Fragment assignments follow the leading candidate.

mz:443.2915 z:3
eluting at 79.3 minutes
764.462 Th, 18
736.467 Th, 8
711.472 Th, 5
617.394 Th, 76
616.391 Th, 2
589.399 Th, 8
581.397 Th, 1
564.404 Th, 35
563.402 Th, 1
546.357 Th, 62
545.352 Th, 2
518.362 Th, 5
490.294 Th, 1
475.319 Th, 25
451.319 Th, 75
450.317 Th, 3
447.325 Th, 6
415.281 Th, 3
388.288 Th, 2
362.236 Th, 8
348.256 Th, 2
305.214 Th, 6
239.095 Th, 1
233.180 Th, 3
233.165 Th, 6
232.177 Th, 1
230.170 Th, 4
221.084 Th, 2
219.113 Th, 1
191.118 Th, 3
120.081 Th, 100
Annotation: 451.32 is y1, 564.40 is y2, 711.47 is y3, 362.24 is b1, 475.32 is b2, 546.36 is b3, 617.39 is b4, 764.46 is b5, 447.33 is a2, 518.36 is a3, 589.40 is a4, 736.47 is a5, 191.12 is AF-CO internal, 219.11 is AF internal, 120.08 is Imm-F, 305.21 is intact tag
Interpretation: [+304.2071]-GLAAFLK[+304.2071]
Conf.: very high
PTMs: a TMTpro tag on the N-terminus and a TMTpro tag on K7 | Precursor error: +0.5 ppm | Cleavages seen: 6 of 6 | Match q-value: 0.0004 | From protein: Splicing factor 3B subunit 1 (Sf3b1, G3V7T6) | Residues: 742-748 | Protein's organism: Rattus norvegicus | Order not fixed by the main ion series: none

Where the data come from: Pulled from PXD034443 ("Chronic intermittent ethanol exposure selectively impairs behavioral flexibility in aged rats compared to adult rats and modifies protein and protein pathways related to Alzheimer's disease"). The sample derives from Rattus norvegicus. Recorded for this sample: material: hippocampus; time: aged (70 weeks old at start); tmt mix: ethanol gavage and water gavage rats; fraction: 24. Digest: trypsin. Spectra were acquired on Q Exactive HF.